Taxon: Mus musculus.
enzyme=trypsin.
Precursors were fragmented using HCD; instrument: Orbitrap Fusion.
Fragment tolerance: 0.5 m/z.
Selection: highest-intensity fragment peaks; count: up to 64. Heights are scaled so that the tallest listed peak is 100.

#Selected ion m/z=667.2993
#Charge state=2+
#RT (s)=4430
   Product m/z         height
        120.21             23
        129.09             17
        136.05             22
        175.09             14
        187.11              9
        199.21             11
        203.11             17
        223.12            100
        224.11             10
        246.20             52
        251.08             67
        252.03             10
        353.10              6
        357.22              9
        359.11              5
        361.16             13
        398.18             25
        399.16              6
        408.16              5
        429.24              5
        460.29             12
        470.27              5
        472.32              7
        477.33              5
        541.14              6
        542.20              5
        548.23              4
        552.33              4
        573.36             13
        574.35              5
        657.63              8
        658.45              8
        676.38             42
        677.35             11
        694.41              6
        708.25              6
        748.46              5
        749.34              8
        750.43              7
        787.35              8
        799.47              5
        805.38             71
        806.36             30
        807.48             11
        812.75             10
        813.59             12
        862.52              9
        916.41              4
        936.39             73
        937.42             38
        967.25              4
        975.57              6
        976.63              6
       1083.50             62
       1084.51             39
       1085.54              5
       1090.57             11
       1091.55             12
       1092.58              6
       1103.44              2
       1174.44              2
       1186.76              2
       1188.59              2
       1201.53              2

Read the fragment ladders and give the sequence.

The precursor is at m/z 667.2993, its charge is 2+, and its neutral mass is 1332.584 Da.

y series, read from the C-terminus, beginning at water plus a proton (19.018):
y1 175.09: +156.07 = R
y2 246.20: +71.11 = A
y3 361.16: +114.96 = D
y4 460.29: +99.13 = V
y5 573.36: +113.07 = L/I
y6 676.38: +103.02 = C
y7 805.38: +129.00 = E
y8 936.39: +131.01 = M
y9 1083.50: +147.11 = F
From the final y ion to the whole peptide (MH+): 250.09 = a mass that would fit C + F, or C + M(+15.99), or H + L/I, or S + Y

b ions in order from the N-terminus, measured from a proton (1.007):
b2 251.08: +250.07 = a mass that would fit C + F, or C + M(+15.99), or H + L/I, or S + Y
b3 398.18: +147.10 = F

Sequence with mass gaps: [gap 250.07]FMECLVDAR. Each L may be isoleucine.

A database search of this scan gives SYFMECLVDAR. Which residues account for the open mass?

250.07 = SY (calculated 250.095)
Peptide mass: 1332.584 Da (calculated).

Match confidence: 0.99
Interpreted peaks:
120.21 → F immonium
136.05 → Y immonium
175.09 → y1
223.12 → a2
246.20 → y2
251.08 → b2
361.16 → y3
398.18 → b3
399.16 → b3+i
460.29 → y4
573.36 → y5
574.35 → y5+i
676.38 → y6
677.35 → y6+i
787.35 → y7-H2O
805.38 → y7
806.36 → y7+i
936.39 → y8
937.42 → y8+i
1083.50 → y9
1084.51 → y9+i